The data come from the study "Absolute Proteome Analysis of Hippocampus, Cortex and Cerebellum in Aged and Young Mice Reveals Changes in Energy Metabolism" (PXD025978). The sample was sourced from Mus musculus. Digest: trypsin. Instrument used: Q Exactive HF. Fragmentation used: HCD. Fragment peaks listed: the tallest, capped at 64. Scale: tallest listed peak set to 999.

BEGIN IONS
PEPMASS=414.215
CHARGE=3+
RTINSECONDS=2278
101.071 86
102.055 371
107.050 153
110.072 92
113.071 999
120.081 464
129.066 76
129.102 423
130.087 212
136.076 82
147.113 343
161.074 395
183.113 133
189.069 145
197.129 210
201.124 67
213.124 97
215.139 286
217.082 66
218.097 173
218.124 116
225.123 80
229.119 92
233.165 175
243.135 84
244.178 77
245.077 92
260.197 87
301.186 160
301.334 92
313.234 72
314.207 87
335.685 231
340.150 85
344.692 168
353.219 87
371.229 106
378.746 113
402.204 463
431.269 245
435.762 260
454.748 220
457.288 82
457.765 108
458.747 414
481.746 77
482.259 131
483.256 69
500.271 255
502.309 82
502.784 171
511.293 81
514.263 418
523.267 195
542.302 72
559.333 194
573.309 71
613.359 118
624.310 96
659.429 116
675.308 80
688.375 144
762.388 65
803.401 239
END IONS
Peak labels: {"147.113": "y1 +K", "301.186": "y3 +PG", "624.310": "y6 +ADH", "688.375": "b6", "803.401": "b7 +D", "129.102": "y1-H2O", "130.087": "y1-NH3", "481.746": "y9-H2O^2", "233.165": "a2", "101.071": "imm Q", "102.055": "imm E", "110.072": "imm H", "120.081": "imm F"}
Rank 1: FLQEVADHPGK (prob. 0.99)
Chemical formula: C56H85N15O17
Share of listed intensity explained: 25%
Cleavages seen: 5 of 10
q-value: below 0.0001
Protein match: Microtubule-associated tumor suppressor candidate 2 homolog (Mtus2, Q3UHD3)
Residues: 717-727
Neutral mass: 1239.623 Da